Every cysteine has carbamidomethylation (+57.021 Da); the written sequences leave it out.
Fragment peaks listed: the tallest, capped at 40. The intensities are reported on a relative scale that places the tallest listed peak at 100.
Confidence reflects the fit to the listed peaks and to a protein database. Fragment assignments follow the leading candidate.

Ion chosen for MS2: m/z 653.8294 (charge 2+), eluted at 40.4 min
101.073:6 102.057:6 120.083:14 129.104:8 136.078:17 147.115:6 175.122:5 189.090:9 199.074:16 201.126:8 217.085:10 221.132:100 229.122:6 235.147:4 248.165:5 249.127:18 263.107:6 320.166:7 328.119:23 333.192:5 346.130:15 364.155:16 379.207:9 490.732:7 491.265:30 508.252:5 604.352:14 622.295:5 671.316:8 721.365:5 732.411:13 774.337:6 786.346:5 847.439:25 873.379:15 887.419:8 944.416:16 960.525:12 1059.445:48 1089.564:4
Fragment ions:
mz,ion
491.265,y5
847.439,y8
328.119,b3-H2O
199.074,b2-H2O
346.130,b3
604.352,y6
732.411,y7
960.525,y9
217.085,b2
189.090,a2
102.057,Imm-E
101.073,Imm-Q
333.192,y3
175.122,y1
1089.564,y10
Hits:
- DTELDQLGTASR via the M+1 peak: probable, 90%
Modified residues: none
Calculated monoisotopic mass: 1304.6208 Da
Matched intensity: 35%
Backbone bonds with an ion: 8 of 11
Precursor neutral mass: 1305.644 Da (M+1 peak)
Probable second peptide in the scan: TFDASDYEMTK/2 at m/z 654.29, with y1 147.115, y2 248.165, b2 249.127, b3 364.155, y3 379.207, y4 508.252, y5 671.316, y6 786.346, y7 873.379, y8 944.416, y9 1059.445

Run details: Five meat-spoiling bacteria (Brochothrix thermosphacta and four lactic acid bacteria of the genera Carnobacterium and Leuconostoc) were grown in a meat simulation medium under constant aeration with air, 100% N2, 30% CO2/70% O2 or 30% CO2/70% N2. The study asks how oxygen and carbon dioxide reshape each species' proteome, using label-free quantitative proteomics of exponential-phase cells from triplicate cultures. Sample details: material: bacterial cells; medium: meat simulation medium; time: exponential growth phase. The peptides result from digestion with trypsin. Precursors were fragmented using HCD; instrument: Q Exactive HF-X.